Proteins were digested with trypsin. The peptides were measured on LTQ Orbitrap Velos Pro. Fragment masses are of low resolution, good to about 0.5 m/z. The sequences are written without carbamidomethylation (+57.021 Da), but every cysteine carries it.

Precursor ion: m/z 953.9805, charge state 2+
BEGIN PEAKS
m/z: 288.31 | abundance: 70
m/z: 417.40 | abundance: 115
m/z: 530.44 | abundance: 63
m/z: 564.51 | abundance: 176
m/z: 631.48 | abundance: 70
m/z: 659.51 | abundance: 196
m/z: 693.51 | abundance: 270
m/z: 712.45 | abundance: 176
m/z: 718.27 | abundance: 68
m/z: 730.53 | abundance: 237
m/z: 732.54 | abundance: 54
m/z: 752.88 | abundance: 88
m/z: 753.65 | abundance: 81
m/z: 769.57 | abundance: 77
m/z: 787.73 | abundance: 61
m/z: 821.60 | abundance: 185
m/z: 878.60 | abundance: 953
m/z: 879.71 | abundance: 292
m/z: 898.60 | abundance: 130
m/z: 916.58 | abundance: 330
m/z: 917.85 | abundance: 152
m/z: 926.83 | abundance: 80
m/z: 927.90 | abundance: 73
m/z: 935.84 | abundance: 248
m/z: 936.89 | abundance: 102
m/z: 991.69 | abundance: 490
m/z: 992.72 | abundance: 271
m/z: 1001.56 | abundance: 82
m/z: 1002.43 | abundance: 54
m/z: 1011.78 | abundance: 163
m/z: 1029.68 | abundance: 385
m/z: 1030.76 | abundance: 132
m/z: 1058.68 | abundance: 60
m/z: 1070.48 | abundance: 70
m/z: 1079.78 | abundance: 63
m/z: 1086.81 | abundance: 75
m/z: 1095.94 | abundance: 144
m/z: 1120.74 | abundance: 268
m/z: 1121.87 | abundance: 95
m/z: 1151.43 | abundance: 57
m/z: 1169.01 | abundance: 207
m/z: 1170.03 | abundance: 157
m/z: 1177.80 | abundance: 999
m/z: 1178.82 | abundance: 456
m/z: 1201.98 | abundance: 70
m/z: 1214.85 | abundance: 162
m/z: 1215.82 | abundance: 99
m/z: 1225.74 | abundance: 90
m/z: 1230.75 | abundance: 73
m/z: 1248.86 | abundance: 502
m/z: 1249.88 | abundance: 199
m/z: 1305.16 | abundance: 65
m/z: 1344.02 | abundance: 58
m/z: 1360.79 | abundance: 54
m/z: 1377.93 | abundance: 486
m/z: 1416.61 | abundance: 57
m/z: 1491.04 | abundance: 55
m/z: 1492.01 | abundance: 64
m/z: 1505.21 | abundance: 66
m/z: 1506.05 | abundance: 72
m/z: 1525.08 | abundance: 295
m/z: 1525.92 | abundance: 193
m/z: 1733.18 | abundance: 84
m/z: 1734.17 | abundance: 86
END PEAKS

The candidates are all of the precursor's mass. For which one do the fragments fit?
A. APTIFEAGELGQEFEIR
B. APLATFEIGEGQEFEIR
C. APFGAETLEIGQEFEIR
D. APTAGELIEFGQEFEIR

Answer: A (APTIFEAGELGQEFEIR). Matched b and y ions: 23 for A, 14 for B, 17 for C and 13 for D.

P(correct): 99%
Fragment ions:
288.31 → y2
417.40 → y3
530.44 → b5
564.51 → y4
631.48 → a6
659.51 → b6
693.51 → y5
712.45 → b7-H2O
730.53 → b7
769.57 → b8-H2O
787.73 → b8
821.60 → y6
878.60 → y7
879.71 → y7 M+1
898.60 → b9-H2O
916.58 → b9
991.69 → y8
992.72 → y8 M+1
1011.78 → b10-H2O
1029.68 → b10
1030.76 → b10 M+1
1058.68 → a11
1086.81 → b11
1120.74 → y9
1121.87 → y9 M+1
1177.80 → y10
1178.82 → y10 M+1
1214.85 → b12
1215.82 → b12 M+1
1230.75 → y11-H2O
1248.86 → y11
1249.88 → y11 M+1
1360.79 → y12-NH3
1377.93 → y12
1491.04 → b14
1492.01 → b14 M+1
1525.08 → y13
1525.92 → y13 M+1